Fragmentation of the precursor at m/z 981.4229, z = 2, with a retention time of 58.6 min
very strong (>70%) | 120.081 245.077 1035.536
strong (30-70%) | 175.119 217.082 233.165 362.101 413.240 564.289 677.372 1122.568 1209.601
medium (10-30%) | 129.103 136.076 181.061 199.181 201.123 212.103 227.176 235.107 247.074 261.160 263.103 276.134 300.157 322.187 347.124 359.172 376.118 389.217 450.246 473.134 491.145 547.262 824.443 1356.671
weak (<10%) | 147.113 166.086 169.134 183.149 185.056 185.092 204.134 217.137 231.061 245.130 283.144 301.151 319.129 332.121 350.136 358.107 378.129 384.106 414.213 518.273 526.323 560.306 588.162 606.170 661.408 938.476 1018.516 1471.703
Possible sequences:
1. DEMDDFSSPNFINQFR - 99%
Modifications: none | Calculated monoisotopic mass: 1960.8261 Da | Precursor error: +2.6 ppm | Intensity explained: 78% | Cleavages seen: 14 of 15 | Protein match: Glutathione hydrolase 1 proenzyme (Ggt1, Q60928) | Protein positions: 418-433 | Protein's organism: Mus musculus | Measured neutral mass: 1960.831 Da | Residues the ladder does not order: D1-E2
Ion assignments: 1035.54 y8, 120.08 imm(F), 245.08 b2, 1209.60 y10, 564.29 y4, 217.08 a2, 362.10 internal-MDD, 1122.57 y9, 175.12 y1, 233.17 internal-FI-CO, 677.37 y5, 276.13 internal-QF, 322.19 y2, 376.12 b3, 1356.67 y11, 261.16 internal-FI, 491.15 b4, 359.17 internal-PNF, 824.44 y6, 473.13 b4-H2O, 212.10 internal-PN, 450.25 y3, 247.07 internal-MD, 235.11 internal-FS, 263.10 internal-DF, 547.26 y4-NH3, 358.11 b3-H2O, 378.13 internal-DDF, 1018.52 y8-NH3, 332.12 internal-DFS-H2O, 231.06 internal-DD, 185.09 internal-SP, 1471.70 y12, 588.16 b5-H2O, 606.17 b5, 350.14 internal-DFS, 938.48 y7, 518.27 y8²⁺

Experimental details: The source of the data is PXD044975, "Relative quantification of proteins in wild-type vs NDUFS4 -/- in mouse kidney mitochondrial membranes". Sample species: Mus musculus. The sample: material: kidney mitochondrial membranes; genotype: wild type; health: healthy; time: age 4-5 weeks. The peptides result from digestion with trypsin. The instrument was Q Exactive HF, and the fragmentation method was HCD.